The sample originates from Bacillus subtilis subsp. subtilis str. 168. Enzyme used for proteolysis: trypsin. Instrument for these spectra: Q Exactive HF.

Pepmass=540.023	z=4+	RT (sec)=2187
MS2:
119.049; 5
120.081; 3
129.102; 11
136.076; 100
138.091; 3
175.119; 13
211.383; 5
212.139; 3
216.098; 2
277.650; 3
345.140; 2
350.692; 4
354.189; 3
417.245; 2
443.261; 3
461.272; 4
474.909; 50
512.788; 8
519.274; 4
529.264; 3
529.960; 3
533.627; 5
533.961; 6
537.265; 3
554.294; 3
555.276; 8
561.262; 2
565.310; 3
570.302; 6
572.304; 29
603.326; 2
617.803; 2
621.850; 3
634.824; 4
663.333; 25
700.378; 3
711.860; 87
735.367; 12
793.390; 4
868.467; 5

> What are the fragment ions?
175.119 is y1; 417.245 is y3; 603.326 is y4; 700.378 is y5; 350.692 is y5^2; 868.467 is y7; 512.788 is y8^2; 570.302 is y9^2; 634.824 is y10^2; 663.333 is y11^2; 711.860 is y12^2; 474.909 is y12^3; 793.390 is y13^2; 529.264 is y13^3; 572.304 is b5; 735.367 is b6; 554.294 is b5-H2O; 555.276 is b5-NH3; 277.650 is b5-H2O^2; 216.098 is SQ internal; 345.140 is ESQ internal; 565.310 is PAPWI internal; 136.076 is immonium Y

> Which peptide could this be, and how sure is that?
KVESQYPGEDRPAPWIER
Assignment confidence: 99%

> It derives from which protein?
TPR repeat-containing protein YvcD (yvcD, O06968), residues 315 to 332.

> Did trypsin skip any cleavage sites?
Number missed: 1, directly after K1.

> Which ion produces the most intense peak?
Peak at m/z 136.076, assigned immonium Y: the immonium ion of tyrosine.

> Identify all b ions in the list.
b5 and b6.